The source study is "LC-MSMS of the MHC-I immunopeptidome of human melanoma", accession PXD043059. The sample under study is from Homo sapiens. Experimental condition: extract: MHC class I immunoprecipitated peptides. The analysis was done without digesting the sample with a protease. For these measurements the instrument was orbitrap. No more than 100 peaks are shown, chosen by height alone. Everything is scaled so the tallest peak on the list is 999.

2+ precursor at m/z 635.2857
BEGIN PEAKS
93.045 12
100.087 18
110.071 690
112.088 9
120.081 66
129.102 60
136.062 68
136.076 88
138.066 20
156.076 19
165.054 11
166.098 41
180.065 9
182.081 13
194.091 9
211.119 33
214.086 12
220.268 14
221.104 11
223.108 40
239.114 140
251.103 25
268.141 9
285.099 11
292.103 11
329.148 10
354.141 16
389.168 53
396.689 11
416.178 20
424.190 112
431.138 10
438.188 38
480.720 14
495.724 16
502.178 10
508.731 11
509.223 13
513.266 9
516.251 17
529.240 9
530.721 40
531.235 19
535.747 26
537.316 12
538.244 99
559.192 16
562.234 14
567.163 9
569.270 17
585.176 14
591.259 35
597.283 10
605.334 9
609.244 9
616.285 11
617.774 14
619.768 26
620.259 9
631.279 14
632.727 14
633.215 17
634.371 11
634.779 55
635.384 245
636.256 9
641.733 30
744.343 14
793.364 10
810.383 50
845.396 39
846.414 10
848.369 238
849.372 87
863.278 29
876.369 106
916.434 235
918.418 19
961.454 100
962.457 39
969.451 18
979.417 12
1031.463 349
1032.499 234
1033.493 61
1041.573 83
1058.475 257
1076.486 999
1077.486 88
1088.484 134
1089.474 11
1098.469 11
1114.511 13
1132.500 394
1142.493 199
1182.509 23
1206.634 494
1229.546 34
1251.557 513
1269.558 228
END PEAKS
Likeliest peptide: HTDATQRMFY
Conf.: very high, 99%
Could also be: -
Modifications: none | Molecular formula: C55H80N16O17S | Calculated monoisotopic mass: 1268.5608 Da | Share of listed intensity explained: 34%
Fragment matches:
Imm-H	110.071
Imm-R-17	112.088
Imm-F	120.081
Imm-Y	136.076
y1	182.081
a2	211.119
b2-18	221.104
b2	239.114
y2	329.148
b3	354.141
internal TDAT	389.168
b7-18^2+	396.689
internal DATQ	416.178
b9-18^2+	535.747
y4	616.285
y5	744.343
b7-17	793.364
b7	810.383
y6	845.396
y7	916.434
y8	1031.463
b9	1088.484
y9	1132.500
precursor	1269.558